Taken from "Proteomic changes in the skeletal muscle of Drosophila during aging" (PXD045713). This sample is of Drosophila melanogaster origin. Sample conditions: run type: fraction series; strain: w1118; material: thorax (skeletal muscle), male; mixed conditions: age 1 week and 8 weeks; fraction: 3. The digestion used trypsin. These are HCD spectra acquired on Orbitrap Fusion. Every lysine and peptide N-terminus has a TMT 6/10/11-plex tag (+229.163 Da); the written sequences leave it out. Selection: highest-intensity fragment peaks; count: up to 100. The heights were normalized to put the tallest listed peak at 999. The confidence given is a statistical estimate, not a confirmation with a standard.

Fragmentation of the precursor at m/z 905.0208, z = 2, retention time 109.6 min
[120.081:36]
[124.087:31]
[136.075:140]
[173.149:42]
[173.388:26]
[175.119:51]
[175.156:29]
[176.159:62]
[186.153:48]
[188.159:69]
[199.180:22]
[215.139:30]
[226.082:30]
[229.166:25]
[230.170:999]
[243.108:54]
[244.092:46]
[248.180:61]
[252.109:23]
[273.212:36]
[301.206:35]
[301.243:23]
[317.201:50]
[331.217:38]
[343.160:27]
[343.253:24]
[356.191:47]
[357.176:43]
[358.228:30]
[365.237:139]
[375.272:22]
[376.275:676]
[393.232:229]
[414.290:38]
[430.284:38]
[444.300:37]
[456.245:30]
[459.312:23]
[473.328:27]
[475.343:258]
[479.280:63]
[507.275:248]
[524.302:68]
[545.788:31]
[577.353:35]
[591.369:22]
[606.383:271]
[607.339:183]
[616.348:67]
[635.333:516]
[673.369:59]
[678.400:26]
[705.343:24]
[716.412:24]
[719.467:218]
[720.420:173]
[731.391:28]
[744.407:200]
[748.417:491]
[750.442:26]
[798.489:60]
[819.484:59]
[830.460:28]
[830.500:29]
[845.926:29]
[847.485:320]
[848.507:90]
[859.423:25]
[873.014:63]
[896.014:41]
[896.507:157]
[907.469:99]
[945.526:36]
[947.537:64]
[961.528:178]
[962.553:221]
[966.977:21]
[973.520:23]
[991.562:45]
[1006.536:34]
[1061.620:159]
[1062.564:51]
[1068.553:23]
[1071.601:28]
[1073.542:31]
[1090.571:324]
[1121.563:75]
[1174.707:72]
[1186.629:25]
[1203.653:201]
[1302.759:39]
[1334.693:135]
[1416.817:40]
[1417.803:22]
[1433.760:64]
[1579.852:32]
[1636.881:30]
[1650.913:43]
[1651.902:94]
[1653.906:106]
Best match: YNQLVNELMVK
Confidence in the match: 0.99
Runners-up: none found
Matched intensity: 73%
Bond coverage: 10 of 10
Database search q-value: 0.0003
Neutral mass: 1808.027 Da
Order taken from the database: none
Annotated peaks: {"230.170": "intact tag", "376.275": "y1", "635.333": "b3", "748.417": "b4", "1090.571": "b7", "847.485": "b5", "606.383": "y3", "475.343": "y2", "507.275": "b2", "393.232": "b1", "962.553": "y6", "719.467": "y4", "1203.653": "b8", "607.339": "a3", "961.528": "b6", "720.420": "a4", "1061.620": "y7", "896.507": "prec-NH3++", "136.075": "imm. Y", "365.237": "a1", "1334.693": "b9", "848.507": "y5", "1174.707": "y8", "1433.760": "b10", "479.280": "a2", "243.108": "int(NQ)", "356.191": "int(NQL)", "244.092": "int(NE)", "357.176": "int(NEL)", "896.014": "prec-H2O++", "1416.817": "y10", "1302.759": "y9", "945.526": "y6-NH3", "1073.542": "b7-NH3", "226.082": "int(NE-H2O)", "456.245": "int(LVNE)", "830.500": "y5-H2O", "830.460": "b5-NH3", "731.391": "b4-NH3", "343.160": "int(VNE)", "1186.629": "b8-NH3"}